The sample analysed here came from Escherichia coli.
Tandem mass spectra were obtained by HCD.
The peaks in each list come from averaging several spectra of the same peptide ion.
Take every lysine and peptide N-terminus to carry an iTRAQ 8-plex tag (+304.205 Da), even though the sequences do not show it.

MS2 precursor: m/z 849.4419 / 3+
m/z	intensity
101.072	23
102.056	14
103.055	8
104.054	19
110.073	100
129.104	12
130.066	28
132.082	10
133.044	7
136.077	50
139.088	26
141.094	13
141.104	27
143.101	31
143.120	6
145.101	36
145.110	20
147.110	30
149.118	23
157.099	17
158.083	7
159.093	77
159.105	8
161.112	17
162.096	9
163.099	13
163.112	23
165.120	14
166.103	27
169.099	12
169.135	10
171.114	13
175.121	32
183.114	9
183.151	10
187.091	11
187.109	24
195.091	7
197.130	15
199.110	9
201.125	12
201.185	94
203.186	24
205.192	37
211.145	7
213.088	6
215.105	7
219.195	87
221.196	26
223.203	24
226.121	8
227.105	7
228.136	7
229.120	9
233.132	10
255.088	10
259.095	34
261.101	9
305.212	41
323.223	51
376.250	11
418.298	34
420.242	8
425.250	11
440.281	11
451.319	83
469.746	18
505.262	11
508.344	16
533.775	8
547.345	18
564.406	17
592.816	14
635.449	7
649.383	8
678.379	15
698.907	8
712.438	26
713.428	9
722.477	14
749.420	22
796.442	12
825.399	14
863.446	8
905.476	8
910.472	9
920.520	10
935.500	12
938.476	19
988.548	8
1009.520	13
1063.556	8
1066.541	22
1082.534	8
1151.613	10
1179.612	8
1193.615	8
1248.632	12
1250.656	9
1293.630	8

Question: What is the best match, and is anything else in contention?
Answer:
1. IEMAWQETFWAHGFGK (confident, 99%)

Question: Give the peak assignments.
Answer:
Imm-Q: 101.072
Imm-E: 102.056
Imm-M: 104.054
Imm-H: 110.073
Imm-W: 159.093
intact tag: 305.212
b_1: 418.298
y_5++: 425.250
y_1: 451.319
y_2: 508.344
b_2: 547.345
b_3: 678.379
y_4: 712.438
b_4: 749.420
y_6: 920.520
b_5: 935.500
b_6: 1063.556
b_8: 1293.630

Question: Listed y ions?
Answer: y1, y2, y4, y5 and y6.

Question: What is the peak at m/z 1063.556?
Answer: Ion b_6 is the peak at m/z 1063.556: the first 6 residues (IEMAWQ), charge 1+.

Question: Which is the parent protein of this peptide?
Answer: Protein YjdN (yjdN, P16681), residues 112 to 127.